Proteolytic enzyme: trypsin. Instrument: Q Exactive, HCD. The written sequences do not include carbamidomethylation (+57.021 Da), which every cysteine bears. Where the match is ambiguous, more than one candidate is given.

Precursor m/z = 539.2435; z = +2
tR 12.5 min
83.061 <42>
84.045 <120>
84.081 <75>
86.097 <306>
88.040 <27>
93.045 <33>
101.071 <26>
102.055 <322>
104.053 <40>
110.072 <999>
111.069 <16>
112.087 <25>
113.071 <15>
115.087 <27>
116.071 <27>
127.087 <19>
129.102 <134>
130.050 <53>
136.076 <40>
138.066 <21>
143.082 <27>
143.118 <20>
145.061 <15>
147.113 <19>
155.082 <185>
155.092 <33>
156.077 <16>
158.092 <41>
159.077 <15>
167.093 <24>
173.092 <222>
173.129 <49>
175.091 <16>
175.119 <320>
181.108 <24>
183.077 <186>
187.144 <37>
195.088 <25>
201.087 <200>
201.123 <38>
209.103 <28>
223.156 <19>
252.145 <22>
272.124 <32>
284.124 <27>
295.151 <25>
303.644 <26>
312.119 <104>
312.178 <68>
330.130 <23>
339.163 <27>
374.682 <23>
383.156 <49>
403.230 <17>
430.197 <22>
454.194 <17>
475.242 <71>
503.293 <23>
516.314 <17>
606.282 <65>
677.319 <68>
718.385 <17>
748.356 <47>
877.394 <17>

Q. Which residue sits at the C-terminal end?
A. R = arginine.

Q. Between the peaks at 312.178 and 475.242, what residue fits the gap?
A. Delta = 163.064; match: tyrosine (Y) (residue mass 163.063).

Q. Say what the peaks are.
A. 175.119 y1 +R; 312.178 y2 +H; 475.242 y3 +Y; 606.282 y4 +M; 303.644 y4^2; 677.319 y5 +A; 339.163 y5^2; 748.356 y6 +A; 374.682 y6^2; 877.394 y7 +E; 201.087 b2 +EA; 330.130 b3 +E; 158.092 y1-17; 295.151 y2-17; 430.197 y7-18^2; 183.077 b2-18; 312.119 b3-18; 383.156 b4-18; 454.194 b5-18; 102.055 a1; 173.092 a2; 115.087 int AA-28; 143.082 int AA; 272.124 int AEA; 84.045 immonium E-18; 104.053 immonium M; 110.072 immonium H; 112.087 immonium R-17; 136.076 immonium Y

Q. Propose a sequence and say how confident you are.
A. EAEAAMYHR (95%); alternatively EAEAAM(+15.99)FHR (5%)
More than one sequence is compatible with the scan.

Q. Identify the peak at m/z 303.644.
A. The peak at m/z 303.644 is assigned to y4^2, which represents the last 4 residues (MYHR), charge 2+.

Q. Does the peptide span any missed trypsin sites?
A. None were missed.

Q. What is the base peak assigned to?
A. m/z 110.072 represents immonium H, namely the immonium ion of histidine.